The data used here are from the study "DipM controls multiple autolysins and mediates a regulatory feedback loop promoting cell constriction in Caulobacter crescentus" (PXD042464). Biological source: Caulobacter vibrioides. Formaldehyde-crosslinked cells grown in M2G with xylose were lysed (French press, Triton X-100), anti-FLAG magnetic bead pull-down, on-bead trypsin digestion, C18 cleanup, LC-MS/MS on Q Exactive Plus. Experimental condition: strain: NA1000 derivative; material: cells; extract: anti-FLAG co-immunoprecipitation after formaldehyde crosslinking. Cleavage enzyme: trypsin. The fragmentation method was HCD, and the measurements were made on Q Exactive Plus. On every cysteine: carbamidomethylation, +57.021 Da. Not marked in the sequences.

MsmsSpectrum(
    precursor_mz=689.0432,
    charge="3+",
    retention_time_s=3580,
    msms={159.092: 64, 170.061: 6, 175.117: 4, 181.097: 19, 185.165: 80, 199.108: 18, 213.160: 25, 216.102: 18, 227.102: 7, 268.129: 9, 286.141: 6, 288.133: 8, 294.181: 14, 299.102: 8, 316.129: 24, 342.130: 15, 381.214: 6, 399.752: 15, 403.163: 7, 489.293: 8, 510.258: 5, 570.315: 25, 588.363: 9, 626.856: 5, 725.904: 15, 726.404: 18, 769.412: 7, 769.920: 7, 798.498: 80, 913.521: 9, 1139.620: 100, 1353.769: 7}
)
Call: VIWESPTLPEDPLVWRK
ID confidence: 0.99
Also possible: nothing close
Mods: none; Backbone bonds with an ion: 8 of 16; Taxon: Caulobacter vibrioides; Neutral mass: 2064.108 Da
Explained peaks: 159.09 Imm-W; 181.10 internal-PT-H2O; 185.17 a2; 199.11 internal-PT; 213.16 b2; 227.10 internal-PE; 268.13 internal-SPT-H2O; 286.14 internal-SPT; 288.13 internal-WE-CO; 316.13 internal-WE; 342.13 internal-PED; 399.75 y6++; 403.16 internal-WES; 489.29 y3; 570.32 y9++; 588.36 y4; 626.86 y10++; 725.90 y12++; 726.40 y12++ isotope; 798.50 y6; 913.52 y7; 1139.62 y9